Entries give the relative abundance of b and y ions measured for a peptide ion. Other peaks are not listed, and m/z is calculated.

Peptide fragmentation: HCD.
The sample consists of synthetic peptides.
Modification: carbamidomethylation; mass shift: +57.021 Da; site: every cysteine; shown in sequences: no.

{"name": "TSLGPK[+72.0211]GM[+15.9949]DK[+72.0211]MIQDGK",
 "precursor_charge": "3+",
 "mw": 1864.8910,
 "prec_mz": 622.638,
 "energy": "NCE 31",
 "peaks": [[147.1128, 88, "y(1)"], [160.0842, 3, "y(3)(2+)"], [189.0870, 62, "b(2)"], [204.1343, 100, "y(2)"], [280.6556, 2, "y(5)(2+)"], [302.1711, 16, "b(3)"], [319.1612, 40, "y(3)"], [346.1758, 1, "y(6)(2+)"], [359.1925, 26, "b(4)"], [447.2198, 70, "y(4)"], [503.7473, 9, "y(8)(2+)"], [560.3038, 91, "y(5)"], [588.2842, 36, "b(10)(2+)"], [653.8045, 2, "b(11)(2+)"], [656.3614, 24, "b(6)"], [691.3444, 72, "y(6)"], [754.3602, 27, "y(12)(2+)"], [774.3759, 4, "b(13)(2+)"], [782.8709, 7, "y(13)(2+)"], [839.4130, 1, "y(14)(2+)"], [891.4604, 14, "y(7)"], [975.4452, 6, "b(9)"], [1006.4874, 41, "y(8)"], [1153.5228, 1, "y(9)"], [1175.5613, 7, "b(10)"], [1210.5442, 21, "y(10)"], [1507.7131, 5, "y(12)"]]}

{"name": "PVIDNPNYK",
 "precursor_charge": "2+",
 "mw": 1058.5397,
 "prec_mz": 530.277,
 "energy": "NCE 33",
 "peaks": [[147.1128, 29, "y(1)"], [197.1284, 64, "b(2)"], [310.1761, 12, "y(2)"], [310.2125, 5, "b(3)"], [424.2191, 4, "y(3)"], [425.2395, 7, "b(4)"], [521.2719, 55, "y(4)"], [539.2824, 8, "b(5)"], [635.3148, 35, "y(5)"], [750.3417, 35, "y(6)"], [863.4258, 100, "y(7)"], [962.4942, 39, "y(8)"]]}

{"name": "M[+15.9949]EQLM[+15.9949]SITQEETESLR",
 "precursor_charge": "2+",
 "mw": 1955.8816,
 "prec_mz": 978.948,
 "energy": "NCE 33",
 "peaks": [[175.1190, 28, "y(1)"], [277.0853, 13, "b(2)"], [288.2030, 14, "y(2)"], [375.2350, 20, "y(3)"], [405.1439, 76, "b(3)"], [518.2279, 21, "b(4)"], [665.2633, 13, "b(5)"], [991.4691, 15, "y(8)"], [1092.5167, 100, "y(9)"], [1205.6008, 24, "y(10)"], [1292.6328, 52, "y(11)"], [1439.6682, 22, "y(12)"]]}

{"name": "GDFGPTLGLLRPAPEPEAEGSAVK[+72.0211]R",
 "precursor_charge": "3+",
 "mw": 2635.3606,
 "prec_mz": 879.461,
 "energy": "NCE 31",
 "peaks": [[173.0557, 5, "b(2)"], [175.1190, 42, "y(1)"], [320.1241, 9, "b(3)"], [375.2350, 15, "y(2)"], [377.1456, 7, "b(4)"], [474.3035, 3, "y(3)"], [545.3406, 2, "y(4)"], [558.2882, 16, "y(10)(2+)"], [575.2460, 8, "b(6)"], [622.8095, 4, "y(11)(2+)"], [632.3726, 26, "y(5)"], [648.3589, 2, "b(13)(2+)"], [671.3359, 24, "y(12)(2+)"], [688.3301, 4, "b(7)"], [689.3940, 17, "y(6)"], [745.3515, 3, "b(8)"], [755.3808, 12, "y(14)(2+)"], [818.4366, 21, "y(7)"], [833.4314, 11, "y(15)(2+)"], [874.4543, 40, "b(17)(2+)"], [889.4738, 13, "y(8)"], [889.9734, 20, "y(16)(2+)"], [946.5154, 2, "y(17)(2+)"], [971.5197, 2, "b(10)"], [975.0262, 100, "y(18)(2+)"], [1031.5682, 18, "y(19)(2+)"], [1082.0920, 9, "y(20)(2+)"], [1115.5691, 24, "y(10)"], [1127.6207, 10, "b(11)"], [1130.6184, 26, "y(21)(2+)"], [1159.1292, 14, "y(22)(2+)"], [1232.6633, 1, "y(23)(2+)"], [1244.6117, 5, "y(11)"], [1295.7107, 4, "b(13)"], [1341.6644, 1, "y(12)"], [1509.7544, 5, "y(14)"], [1521.8060, 2, "b(15)"]]}

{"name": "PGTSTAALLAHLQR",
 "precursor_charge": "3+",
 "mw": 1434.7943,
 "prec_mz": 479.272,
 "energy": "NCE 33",
 "peaks": [[155.0815, 1, "b(2)"], [175.1190, 15, "y(1)"], [496.8036, 16, "y(9)(2+)"], [547.3275, 46, "y(10)(2+)"], [553.3205, 4, "y(4)"], [590.8435, 100, "y(11)(2+)"], [631.3486, 2, "b(13)(2+)"]]}

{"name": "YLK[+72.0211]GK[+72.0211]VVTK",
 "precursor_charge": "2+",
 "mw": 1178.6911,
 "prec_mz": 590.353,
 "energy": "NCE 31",
 "peaks": [[147.1128, 23, "y(1)"], [248.1605, 24, "y(2)"], [277.1547, 16, "b(2)"], [323.7103, 1, "y(5)(2+)"], [347.2289, 19, "y(3)"], [417.2420, 1, "b(6)(2+)"], [446.2973, 12, "y(4)"], [452.2791, 33, "y(7)(2+)"], [477.2708, 28, "b(3)"], [508.8211, 34, "y(8)(2+)"], [534.2922, 1, "b(4)"], [646.4134, 8, "y(5)"], [703.4349, 98, "y(6)"], [734.4083, 2, "b(5)"], [833.4767, 4, "b(6)"], [903.5510, 100, "y(7)"], [932.5452, 2, "b(7)"], [1016.6350, 8, "y(8)"], [1033.5928, 1, "b(8)"]]}